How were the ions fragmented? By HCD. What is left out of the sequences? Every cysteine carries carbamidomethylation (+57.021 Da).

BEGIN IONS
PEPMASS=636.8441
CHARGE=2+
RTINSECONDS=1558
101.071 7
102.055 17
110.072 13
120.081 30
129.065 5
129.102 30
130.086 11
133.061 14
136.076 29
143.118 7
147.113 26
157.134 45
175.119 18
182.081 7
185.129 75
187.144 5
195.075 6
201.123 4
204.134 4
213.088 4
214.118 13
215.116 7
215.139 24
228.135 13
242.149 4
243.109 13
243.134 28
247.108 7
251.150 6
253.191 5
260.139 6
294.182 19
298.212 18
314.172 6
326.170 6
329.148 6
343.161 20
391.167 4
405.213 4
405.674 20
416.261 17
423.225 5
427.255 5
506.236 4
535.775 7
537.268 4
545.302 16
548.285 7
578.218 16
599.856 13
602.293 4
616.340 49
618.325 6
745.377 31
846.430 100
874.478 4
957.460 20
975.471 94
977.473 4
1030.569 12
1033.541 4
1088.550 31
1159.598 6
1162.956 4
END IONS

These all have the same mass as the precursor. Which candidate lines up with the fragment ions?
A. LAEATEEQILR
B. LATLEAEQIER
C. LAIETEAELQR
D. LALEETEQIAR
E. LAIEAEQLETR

LAIETEAELQR, choice C. Series b and y, matched ions: 5 for A, 6 for B, 12 for C, 9 for D and 9 for E.

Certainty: 0.99
Peaks accounted for: 846.43 (y7), 975.47 (y8), 185.13 (b2), 616.34 (y5), 157.13 (a2), 1088.55 (y9), 745.38 (y6), 243.13 (internal IE), 215.14 (internal IE-CO), 957.46 (y8-H2O), 298.21 (b3), 175.12 (y1), 102.06 (imm. E), 416.26 (y3), 545.30 (y4), 535.78 (y9-H2O(2+)), 101.07 (imm. Q), 1159.60 (y10), 314.17 (internal AIE), 427.26 (b4), 242.15 (internal LQ)